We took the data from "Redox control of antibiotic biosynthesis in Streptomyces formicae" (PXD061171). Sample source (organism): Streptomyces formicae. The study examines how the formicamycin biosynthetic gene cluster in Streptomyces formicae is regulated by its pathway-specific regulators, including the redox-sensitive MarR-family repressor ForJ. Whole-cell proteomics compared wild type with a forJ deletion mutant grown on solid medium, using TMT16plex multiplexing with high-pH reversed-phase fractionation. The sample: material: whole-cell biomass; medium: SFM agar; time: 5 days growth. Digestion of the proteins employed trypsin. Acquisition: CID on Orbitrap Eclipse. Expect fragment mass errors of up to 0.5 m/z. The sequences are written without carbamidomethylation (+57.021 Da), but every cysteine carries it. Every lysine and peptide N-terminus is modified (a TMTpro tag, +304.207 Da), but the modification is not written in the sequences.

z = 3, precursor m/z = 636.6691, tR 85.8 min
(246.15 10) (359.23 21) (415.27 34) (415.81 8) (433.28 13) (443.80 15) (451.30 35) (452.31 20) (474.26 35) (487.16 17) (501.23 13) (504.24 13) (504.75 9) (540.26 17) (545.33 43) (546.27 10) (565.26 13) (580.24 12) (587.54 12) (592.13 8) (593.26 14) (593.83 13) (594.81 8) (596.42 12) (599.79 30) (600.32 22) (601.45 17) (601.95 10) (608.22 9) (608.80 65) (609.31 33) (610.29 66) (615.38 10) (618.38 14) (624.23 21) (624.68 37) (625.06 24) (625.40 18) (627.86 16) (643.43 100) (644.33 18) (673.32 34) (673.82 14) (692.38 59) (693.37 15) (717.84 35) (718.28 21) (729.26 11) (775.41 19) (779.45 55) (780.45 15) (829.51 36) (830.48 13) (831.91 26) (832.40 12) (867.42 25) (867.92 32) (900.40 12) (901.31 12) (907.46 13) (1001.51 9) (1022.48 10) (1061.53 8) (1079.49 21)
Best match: AGPIWGDQSFADLAR
Chance of being right: 99%
Other contenders: n/a
Chemical formula: C80[13C]7H131N21[15N]2O25 | Theoretical neutral mass: 1906.9862 Da | Precursor mass error: -0.4 ppm | Share of listed intensity explained: 58% | From protein: Gamma-glutamyl-hercynylcysteine sulfoxide hydrolase (egtC, A0A291QLX8) | Protein positions: 63-77
What each peak is:
(246.15 10)(y2) (359.23 21)(y3) (415.27 34)(b2-H2O or b5++) (415.81 8)(n/a) (433.28 13)(b2) (443.80 15)(n/a) (451.30 35)(n/a) (452.31 20)(n/a) (474.26 35)(y4) (487.16 17)(n/a) (501.23 13)(b7++) (504.24 13)(n/a) (504.75 9)(n/a) (540.26 17)(y10++) (545.33 43)(y5) (546.27 10)(y5 isotope) (565.26 13)(b8++) (580.24 12)(n/a) (587.54 12)(n/a) (592.13 8)(n/a) (593.26 14)(n/a) (593.83 13)(n/a) (594.81 8)(n/a) (596.42 12)(n/a) (599.79 30)(b9-H2O++) (600.32 22)(n/a) (601.45 17)(n/a) (601.95 10)(n/a) (608.22 9)(n/a) (608.80 65)(b9++) (609.31 33)(n/a) (610.29 66)(n/a) (615.38 10)(a4) (618.38 14)(n/a) (624.23 21)(n/a) (624.68 37)(n/a) (625.06 24)(n/a) (625.40 18)(n/a) (627.86 16)(n/a) (643.43 100)(b4) (644.33 18)(b4 isotope) (673.32 34)(b10-H2O++) (673.82 14)(n/a) (692.38 59)(y6) (693.37 15)(y6 isotope) (717.84 35)(b11++) (718.28 21)(n/a) (729.26 11)(n/a) (775.41 19)(b12++) (779.45 55)(y7) (780.45 15)(y7 isotope) (829.51 36)(b5) (830.48 13)(b5 isotope) (831.91 26)(b13++) (832.40 12)(n/a) (867.42 25)(n/a) (867.92 32)(b14++) (900.40 12)(n/a) (901.31 12)(n/a) (907.46 13)(y8) (1001.51 9)(b7) (1022.48 10)(y9) (1061.53 8)(y10-H2O) (1079.49 21)(y10)